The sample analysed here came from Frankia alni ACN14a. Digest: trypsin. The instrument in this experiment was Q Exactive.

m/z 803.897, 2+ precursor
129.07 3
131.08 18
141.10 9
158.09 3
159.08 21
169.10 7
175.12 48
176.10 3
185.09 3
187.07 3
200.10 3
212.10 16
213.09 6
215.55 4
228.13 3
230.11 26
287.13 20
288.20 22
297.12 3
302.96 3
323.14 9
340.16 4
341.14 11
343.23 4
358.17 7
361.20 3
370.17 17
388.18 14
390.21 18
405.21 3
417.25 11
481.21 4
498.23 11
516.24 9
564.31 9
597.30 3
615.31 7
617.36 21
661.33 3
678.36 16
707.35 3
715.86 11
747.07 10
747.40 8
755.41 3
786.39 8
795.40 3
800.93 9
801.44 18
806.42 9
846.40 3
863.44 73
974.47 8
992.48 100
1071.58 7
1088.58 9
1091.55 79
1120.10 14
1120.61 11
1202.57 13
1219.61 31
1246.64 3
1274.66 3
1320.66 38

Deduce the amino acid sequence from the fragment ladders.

Precursor: m/z 803.897; charge: 2+; neutral mass: 1605.779 Da.

y series, C-terminal residue first, counted from water plus a proton (19.018):
y1 175.12: +156.10 = R
y2 288.20: +113.08 = L/I
y3 417.25: +129.05 = E
y4 564.31: +147.06 = F
y5 678.36: +114.05 = N
y6 806.42: +128.06 = Q
y7 863.44: +57.02 = G
y8 992.48: +129.04 = E
y9 1091.55: +99.07 = V
y10 1219.61: +128.06 = Q
y11 1320.66: +101.05 = T
End of the y ladder to MH+: 286.13 = an unresolved gap

Stepping through the b ions from the N-terminus, beginning from a proton (1.007):
b2 159.08: +158.07 = a gap that may be A + S, or G + T (this step gives no order)
b3 287.13: +128.05 = Q
b4 388.18: +101.05 = T
b5 516.24: +128.06 = Q
b6 615.31: +99.07 = V

From these steps alone: [gap 158.07]QTQVEGQNFELR. I and L are not distinguished.

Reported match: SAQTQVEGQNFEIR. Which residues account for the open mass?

158.07 Da is SA, whose residues add up to 158.069.
Its calculated mass is 1605.775 Da, and the precursor gives 1605.779.

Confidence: 0.99
Fragment annotation:
131.08	a2
158.09	y1-NH3
159.08	b2
175.12	y1
187.07	internal-EG
200.10	internal-AQ
212.10	internal-QT-H2O
228.13	internal-QV
230.11	internal-QT
287.13	b3
288.20	y2
340.16	internal-QTQ-H2O
358.17	internal-QTQ
370.17	b4-H2O
388.18	b4
417.25	y3
498.23	b5-H2O
516.24	b5
564.31	y4
597.30	b6-H2O
615.31	b6
661.33	y5-NH3
678.36	y5
715.86	y12-H2O²⁺
806.42	y6
846.40	y7-NH3
863.44	y7
974.47	y8-H2O
992.48	y8
1091.55	y9
1202.57	y10-NH3
1219.61	y10
1320.66	y11